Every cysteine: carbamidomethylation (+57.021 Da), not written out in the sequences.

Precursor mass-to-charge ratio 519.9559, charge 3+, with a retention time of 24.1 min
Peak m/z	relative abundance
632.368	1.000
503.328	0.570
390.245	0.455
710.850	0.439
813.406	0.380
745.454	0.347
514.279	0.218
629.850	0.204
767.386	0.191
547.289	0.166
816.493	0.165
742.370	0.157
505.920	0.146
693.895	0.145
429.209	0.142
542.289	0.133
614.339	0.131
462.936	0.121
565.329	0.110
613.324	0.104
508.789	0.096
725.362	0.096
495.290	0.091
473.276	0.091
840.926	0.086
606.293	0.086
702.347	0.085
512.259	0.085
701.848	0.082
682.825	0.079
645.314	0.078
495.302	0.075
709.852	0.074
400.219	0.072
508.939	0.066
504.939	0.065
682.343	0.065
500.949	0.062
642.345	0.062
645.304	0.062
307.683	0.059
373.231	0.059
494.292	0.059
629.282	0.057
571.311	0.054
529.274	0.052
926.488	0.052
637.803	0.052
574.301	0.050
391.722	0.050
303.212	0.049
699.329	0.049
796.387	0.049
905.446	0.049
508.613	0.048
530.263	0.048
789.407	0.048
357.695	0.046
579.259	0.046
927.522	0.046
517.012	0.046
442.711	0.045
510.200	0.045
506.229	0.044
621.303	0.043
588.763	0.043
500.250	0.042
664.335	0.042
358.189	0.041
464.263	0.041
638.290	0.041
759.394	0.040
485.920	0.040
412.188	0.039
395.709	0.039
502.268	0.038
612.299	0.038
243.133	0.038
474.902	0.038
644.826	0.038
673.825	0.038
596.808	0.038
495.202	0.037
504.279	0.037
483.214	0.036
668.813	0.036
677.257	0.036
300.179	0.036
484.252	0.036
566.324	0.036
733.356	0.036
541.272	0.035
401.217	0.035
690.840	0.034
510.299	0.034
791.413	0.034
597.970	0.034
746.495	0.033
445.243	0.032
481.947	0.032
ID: GNKEIAEALEISKR - 0.99
PTMs: none; Chemical formula: C66H116N20O23; Theoretical neutral mass: 1556.8522 Da; Precursor error: -4.1 ppm; Intensity explained: 52%; Backbone bonds with an ion: 12 of 13; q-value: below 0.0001; Precursor neutral mass: 1556.846 Da; Order taken from the database: K13-R14
Annotation: 632.368 = y5, 503.328 = y4, 390.245 = y3, 813.406 = b8, 745.454 = y6, 514.279 = precursor-NH3^3+, 629.850 = y11^2+, 816.493 = y7, 742.370 = b7, 693.895 = y12^2+, 429.209 = b4, 542.289 = b5, 462.936 = y12^3+, 565.329 = y10^2+, 613.324 = b6, 508.789 = y9^2+, 473.276 = y8^2+, 500.949 = y13^3+, 307.683 = y5-H2O^2+, 373.231 = y6^2+, 926.488 = b9, 303.212 = y2, 796.387 = b8-NH3, 927.522 = y8-H2O, 464.263 = y8-H2O^2+, 412.188 = b4-NH3, 243.133 = internal-EI

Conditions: The sample was prepared from Flavobacterium sp. F52. Sample details: strain: DSM2064 (UW101); material: whole cells; medium: minimal A medium with glucose. Proteolysis: trypsin. Note that the instrument was Orbitrap Fusion.